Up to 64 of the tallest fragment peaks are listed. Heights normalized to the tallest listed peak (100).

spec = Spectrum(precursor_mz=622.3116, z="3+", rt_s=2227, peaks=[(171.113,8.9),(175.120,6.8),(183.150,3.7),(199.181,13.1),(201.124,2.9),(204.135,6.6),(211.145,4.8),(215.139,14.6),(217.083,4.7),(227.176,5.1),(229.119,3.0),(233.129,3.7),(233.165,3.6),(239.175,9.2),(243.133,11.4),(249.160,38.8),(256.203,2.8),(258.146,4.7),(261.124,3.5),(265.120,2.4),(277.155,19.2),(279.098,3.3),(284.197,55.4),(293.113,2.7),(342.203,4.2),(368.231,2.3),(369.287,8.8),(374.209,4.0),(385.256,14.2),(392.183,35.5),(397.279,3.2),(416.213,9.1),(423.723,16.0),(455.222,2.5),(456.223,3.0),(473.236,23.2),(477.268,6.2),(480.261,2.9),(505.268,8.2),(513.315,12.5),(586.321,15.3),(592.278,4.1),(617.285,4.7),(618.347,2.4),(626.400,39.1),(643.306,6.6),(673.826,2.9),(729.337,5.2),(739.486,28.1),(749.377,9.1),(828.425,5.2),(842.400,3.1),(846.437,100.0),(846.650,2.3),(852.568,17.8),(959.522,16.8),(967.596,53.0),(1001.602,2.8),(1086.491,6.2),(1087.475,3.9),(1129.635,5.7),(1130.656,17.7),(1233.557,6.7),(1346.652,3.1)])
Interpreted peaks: 592.28 (y5) | 729.34 (y6 +H) | 1086.49 (y9 +DEI) | 1233.56 (y10 +F) | 617.29 (y10 2+) | 1346.65 (y11 +I) | 673.83 (y11 2+) | 243.13 (b2 +IE) | 215.14 (a2)
Best hit: IEYIIFDEIHC[+57.0215]IGDK
Confidence: fairly confident, 90%
Could also be: none close
Modified residues: carbamidomethylation on C11
Theoretical neutral mass: 1863.9077 Da
Error: +2.8 ppm
Intensity explained: 8%
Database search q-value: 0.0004
Order not shown by the fragments: I1-E2, Y3-I4, D7-I9, C11-K15
Probably co-isolated: IYDLILQPIR, 2+, precursor 622.38. Ions: 175.12 (y1) | 277.16 (b2) | 385.26 (y3) | 392.18 (b3) | 505.27 (b4) | 513.32 (y4) | 618.35 (b5) | 626.40 (y5) | 739.49 (y6) | 852.57 (y7) | 967.60 (y8) | 1130.66 (y9)

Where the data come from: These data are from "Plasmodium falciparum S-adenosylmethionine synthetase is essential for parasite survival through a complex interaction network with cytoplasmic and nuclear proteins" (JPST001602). The sample: organism: Plasmodium falciparum; strain: NF54; extract: streptavidin pull-down of biotinylated proteins; method: nanoLC-MS/MS Orbitrap Exploris 480 DDA positive mode. Protease used: trypsin. Fragmentation | HCD.